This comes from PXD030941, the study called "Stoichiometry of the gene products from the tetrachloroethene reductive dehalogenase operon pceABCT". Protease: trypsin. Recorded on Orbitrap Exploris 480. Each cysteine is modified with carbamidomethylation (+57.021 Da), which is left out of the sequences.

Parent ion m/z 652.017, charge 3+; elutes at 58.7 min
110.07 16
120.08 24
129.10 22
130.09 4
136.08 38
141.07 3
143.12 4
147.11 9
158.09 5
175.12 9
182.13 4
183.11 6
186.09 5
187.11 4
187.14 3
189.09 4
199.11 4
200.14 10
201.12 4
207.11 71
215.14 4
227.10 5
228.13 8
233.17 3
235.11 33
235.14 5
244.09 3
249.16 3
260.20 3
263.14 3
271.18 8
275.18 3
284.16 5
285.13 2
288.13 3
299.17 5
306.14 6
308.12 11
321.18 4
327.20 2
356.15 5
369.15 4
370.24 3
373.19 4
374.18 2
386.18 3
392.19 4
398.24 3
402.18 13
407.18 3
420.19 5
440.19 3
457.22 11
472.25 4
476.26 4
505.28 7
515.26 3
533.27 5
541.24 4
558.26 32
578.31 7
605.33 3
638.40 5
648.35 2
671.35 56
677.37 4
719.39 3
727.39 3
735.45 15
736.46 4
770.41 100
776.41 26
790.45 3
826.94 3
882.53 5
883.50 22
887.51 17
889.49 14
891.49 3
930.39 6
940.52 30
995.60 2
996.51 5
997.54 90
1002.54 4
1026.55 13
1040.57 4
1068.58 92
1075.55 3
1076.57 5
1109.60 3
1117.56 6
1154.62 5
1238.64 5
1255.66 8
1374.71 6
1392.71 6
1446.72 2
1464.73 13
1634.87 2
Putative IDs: {"TSILFHTQHLGAMLTQR": "90%"}
Intensity explained: 15%
Backbone bonds with an ion: 11 of 16
Termini: one end was not made by the enzyme
Residues the ladder does not order: T1-S2, L4-F5, M13-Q16
Assignments:
110.07: imm. H
120.08: imm. F
158.09: y1-NH3
175.12: y1
189.09: b2
284.16: b3-H2O
533.27: b9 2+
648.35: y5
719.39: y6
776.41: y7
826.94: y14 2+
889.49: y8
1026.55: y9
1154.62: y10
1238.64: y11-NH3
1255.66: y11
1374.71: y12-H2O
1392.71: y12